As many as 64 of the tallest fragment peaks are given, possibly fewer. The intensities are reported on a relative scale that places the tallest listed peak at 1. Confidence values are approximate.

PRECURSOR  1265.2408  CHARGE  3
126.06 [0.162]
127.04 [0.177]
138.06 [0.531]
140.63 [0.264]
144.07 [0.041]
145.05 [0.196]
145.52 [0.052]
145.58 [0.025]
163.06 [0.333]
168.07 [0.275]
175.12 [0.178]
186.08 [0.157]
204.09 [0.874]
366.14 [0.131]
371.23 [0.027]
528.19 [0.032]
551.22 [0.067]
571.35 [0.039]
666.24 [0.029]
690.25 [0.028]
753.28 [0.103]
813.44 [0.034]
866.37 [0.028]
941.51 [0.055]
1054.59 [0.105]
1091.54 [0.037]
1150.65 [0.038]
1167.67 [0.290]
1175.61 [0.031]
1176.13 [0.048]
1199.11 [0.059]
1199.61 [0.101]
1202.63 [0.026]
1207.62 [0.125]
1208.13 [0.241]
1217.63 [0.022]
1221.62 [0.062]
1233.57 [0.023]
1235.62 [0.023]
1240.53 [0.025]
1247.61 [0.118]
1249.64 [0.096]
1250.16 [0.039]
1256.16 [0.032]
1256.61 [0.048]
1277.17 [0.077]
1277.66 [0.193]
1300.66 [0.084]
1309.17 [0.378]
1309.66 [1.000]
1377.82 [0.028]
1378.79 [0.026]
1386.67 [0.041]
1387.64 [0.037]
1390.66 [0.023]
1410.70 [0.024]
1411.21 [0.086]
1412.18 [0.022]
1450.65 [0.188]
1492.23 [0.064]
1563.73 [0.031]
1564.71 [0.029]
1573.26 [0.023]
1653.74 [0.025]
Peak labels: 138.06 = HexNAc fragment | 144.07 = HexNAc fragment | 145.58 = y2^2+ | 168.07 = HexNAc-2H2O | 175.12 = y1 | 186.08 = HexNAc-H2O | 204.09 = HexNAc | 366.14 = HexHexNAc | 371.23 = b3 | 528.19 = Hex2HexNAc | 551.22 = y4 | 571.35 = b5 | 666.24 = y5 | 753.28 = y6 | 813.44 = b7 | 866.37 = y7 | 941.51 = b8 | 1054.59 = b9 | 1150.65 = b10-NH3 | 1167.67 = b10 | 1207.62 = Y0^2+ | 1208.13 = Y0^2+ isotope | 1309.17 = Y1^2+ | 1309.66 = Y1^2+ isotope | 1377.82 = b12 | 1410.70 = Y2^2+ | 1411.21 = Y2^2+ isotope
Top hit: KIESINQQLLPLGN[+1378.4757]ISDNM[+15.9949]DR via the M+1 peak [probable]
Modifications: an N-glycan of composition HexNAc2Hex6 on N14 and oxidation on M19
Chemical formula: C153H258N32O76S
Bond coverage: 13 of 20
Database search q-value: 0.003
Source protein: Laminin subunit alpha-3 (LAMA3, Q16787)
Residues whose order the peaks leave open: K1-E3, S4-I5, N6-Q7, P11-L12, G13-N14, N18-M19

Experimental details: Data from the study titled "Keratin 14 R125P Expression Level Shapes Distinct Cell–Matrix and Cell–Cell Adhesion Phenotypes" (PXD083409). The sample comes from Homo sapiens. Sample conditions: material: integrin adhesion complexes from keratinocytes; time: 72 h culture; extract: DTBP-crosslinked integrin adhesion complex isolation, in-gel trypsin digestion. The proteins were cleaved with trypsin. The instrument used was Q Exactive HF.